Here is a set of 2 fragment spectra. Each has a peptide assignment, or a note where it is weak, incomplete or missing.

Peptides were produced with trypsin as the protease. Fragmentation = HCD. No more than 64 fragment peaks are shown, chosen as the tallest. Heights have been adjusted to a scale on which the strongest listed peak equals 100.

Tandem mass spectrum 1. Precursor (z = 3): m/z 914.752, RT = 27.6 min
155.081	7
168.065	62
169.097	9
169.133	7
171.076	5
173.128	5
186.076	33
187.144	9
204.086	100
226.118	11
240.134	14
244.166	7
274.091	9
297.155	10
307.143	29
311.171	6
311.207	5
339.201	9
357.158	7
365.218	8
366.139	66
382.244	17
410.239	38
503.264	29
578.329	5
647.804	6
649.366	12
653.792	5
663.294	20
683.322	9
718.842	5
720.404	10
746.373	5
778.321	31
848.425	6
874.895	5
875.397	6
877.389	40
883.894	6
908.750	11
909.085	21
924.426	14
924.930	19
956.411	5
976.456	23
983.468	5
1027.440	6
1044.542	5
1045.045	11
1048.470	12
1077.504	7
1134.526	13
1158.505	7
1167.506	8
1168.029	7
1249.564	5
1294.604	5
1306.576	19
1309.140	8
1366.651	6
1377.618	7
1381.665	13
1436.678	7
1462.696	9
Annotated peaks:
mz,ion
976.456,y8
909.085,precursor-NH3 3+
1306.576,y11
1134.526,b11-NH3
908.750,precursor-H2O 3+
683.322,b13 2+
1436.678,b14
1377.618,y12
883.894,b17 2+
875.397,b17-NH3 2+
718.842,b14 2+
653.792,y11 2+
874.895,b17-H2O 2+
Top hit: FDGRLGFPGGFVDAQDSC[+57.0215]LEDGLNR 60%; alternatively something unlisted 40%
Neutral mass: 2741.234 Da

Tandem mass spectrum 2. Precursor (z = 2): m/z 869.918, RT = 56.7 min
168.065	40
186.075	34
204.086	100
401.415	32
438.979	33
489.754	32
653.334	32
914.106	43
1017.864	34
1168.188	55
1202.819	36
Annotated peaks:
mz,ion
653.334,y5
Top hit: NRDC[+57.0215]RVDLGSEVYR 60%; alternatively something unlisted 40%
Neutral mass: 1737.821 Da